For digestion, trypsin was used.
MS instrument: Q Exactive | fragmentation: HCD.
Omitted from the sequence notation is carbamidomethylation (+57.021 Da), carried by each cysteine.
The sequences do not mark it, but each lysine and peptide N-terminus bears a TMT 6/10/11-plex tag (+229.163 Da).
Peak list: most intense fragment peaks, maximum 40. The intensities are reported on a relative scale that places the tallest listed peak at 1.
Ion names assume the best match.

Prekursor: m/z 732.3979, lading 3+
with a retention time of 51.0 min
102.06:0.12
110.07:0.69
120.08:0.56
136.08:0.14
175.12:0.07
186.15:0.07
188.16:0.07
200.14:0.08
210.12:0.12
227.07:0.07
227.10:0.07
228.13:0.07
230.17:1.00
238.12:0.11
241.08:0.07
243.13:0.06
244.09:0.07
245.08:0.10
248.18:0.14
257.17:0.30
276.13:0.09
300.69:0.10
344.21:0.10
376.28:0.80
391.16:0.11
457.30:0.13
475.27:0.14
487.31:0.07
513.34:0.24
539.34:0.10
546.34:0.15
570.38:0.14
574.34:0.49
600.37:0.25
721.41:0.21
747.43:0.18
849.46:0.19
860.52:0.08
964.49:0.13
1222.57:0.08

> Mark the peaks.
102.06 imm. E | 110.07 imm. H | 120.08 imm. F | 227.07 internal-DE-H2O | 230.17 intact tag | 243.13 internal-EL | 244.09 internal-QD | 245.08 internal-DE | 257.17 y2 2+ | 276.13 internal-FQ | 300.69 y3 2+ | 376.28 y1 | 391.16 internal-FQD | 475.27 b3 | 487.31 y6 2+ | 513.34 y2 | 546.34 a4 | 574.34 b4 | 600.37 y3 | 721.41 b5 | 747.43 y4 | 849.46 b6 | 860.52 y5 | 964.49 b7 | 1222.57 b9

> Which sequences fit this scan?
#1 STGVFQDEELLFSHK	very high